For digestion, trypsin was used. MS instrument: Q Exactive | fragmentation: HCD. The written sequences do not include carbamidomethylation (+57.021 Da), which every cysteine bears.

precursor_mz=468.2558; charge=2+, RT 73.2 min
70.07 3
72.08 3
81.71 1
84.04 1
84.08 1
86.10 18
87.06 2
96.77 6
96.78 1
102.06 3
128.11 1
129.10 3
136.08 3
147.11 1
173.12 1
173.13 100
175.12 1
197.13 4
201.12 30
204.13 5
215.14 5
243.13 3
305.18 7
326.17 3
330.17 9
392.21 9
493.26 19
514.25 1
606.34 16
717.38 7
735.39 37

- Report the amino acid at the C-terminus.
  Lysine, symbol K.

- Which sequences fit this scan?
  - SLEITSTGK (0.99)

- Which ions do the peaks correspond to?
  147.11 is y(1)+; 204.13 is y(2)+; 305.18 is y(3)+; 392.21 is y(4)+; 493.26 is y(5)+; 606.34 is y(6)+; 735.39 is y(7)+; 201.12 is b(2)+; 330.17 is b(3)+; 129.10 is y(1)-H2O+; 717.38 is y(7)-H2O+; 173.13 is a(2)+; 197.13 is internal-IT-H2O; 215.14 is internal-IT; 243.13 is internal-LE; 84.04 is immonium E-H2O; 84.08 is immonium K-NH3; 86.10 is immonium L/I; 102.06 is immonium E

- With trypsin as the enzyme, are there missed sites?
  It has none.

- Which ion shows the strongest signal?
  The annotation at m/z 173.13 is a(2)+, which stands for the first 2 residues (SL), charge 1+, minus CO.

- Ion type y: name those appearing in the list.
  y1, y2, y3, y4, y5, y6 and y7.

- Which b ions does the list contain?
  b2 and b3.